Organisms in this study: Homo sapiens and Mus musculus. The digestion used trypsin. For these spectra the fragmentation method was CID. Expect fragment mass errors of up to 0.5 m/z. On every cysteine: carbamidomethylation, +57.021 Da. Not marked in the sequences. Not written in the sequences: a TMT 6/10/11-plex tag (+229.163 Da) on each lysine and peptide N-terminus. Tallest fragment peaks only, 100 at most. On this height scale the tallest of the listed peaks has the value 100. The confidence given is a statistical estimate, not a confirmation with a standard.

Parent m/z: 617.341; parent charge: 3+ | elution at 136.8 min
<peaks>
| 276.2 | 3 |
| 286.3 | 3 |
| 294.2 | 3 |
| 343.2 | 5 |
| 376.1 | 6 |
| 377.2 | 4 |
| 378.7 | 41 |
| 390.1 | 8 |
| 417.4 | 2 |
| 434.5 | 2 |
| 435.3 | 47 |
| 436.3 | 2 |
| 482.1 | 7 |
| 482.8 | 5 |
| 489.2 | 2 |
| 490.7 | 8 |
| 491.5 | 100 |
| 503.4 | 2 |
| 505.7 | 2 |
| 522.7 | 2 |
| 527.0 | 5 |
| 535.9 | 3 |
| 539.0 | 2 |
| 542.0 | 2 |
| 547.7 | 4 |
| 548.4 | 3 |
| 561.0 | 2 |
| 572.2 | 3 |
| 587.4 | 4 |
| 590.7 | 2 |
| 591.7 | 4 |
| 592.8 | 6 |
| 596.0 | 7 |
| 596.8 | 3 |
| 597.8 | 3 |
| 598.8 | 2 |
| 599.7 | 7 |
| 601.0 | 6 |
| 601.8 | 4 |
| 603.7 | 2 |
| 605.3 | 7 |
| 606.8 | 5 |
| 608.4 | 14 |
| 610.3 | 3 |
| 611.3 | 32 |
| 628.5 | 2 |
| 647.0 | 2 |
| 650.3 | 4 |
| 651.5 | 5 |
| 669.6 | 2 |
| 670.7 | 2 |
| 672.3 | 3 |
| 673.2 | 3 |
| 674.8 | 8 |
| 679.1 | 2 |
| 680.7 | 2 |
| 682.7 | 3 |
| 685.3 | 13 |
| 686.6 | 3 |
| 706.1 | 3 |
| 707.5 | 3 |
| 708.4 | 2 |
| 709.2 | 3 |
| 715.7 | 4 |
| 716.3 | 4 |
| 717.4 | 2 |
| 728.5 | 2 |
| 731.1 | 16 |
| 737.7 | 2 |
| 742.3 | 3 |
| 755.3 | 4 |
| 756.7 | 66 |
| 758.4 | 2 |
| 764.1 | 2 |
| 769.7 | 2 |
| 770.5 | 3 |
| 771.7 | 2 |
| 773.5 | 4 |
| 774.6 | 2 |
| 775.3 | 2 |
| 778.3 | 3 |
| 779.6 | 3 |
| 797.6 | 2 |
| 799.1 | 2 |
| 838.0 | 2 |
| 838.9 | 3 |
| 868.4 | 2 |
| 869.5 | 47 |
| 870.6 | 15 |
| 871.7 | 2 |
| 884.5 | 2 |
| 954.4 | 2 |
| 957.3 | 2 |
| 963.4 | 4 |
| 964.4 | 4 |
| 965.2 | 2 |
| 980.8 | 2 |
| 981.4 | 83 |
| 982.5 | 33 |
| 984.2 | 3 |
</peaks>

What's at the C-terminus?
Residue: arginine (R).

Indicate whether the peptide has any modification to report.
Yes, list oxidation on M9.

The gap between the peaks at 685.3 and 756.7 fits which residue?
The gap is 71.4, which matches alanine (A), residue mass 71.0.

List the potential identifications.
1. DLLNALPSM[+15.9949]FINTR | 99%

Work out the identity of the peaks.
y2 at 276.2 | y3 at 390.1 | y5 at 650.3 | y7 at 884.5 | y8 at 981.4 | y8++ at 491.5 | b4 at 685.3 | b5 at 756.7 | b5++ at 378.7 | b6 at 869.5 | b6++ at 435.3 | b10++ at 674.8 | b11++ at 731.1 | prec-H2O+++ at 611.3 | b6 M+1 at 870.6 | y8 M+1 at 982.5

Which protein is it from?
SEC24 homolog B, COPII coat complex component (Sec24b, Q80ZX0, Mus musculus), residues 754 to 767.

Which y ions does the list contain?
y2, y3, y5, y7 and y8.

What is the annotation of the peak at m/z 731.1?
m/z 731.1, ion b11++, the first 11 residues (DLLNALPSMFI), charge 2+.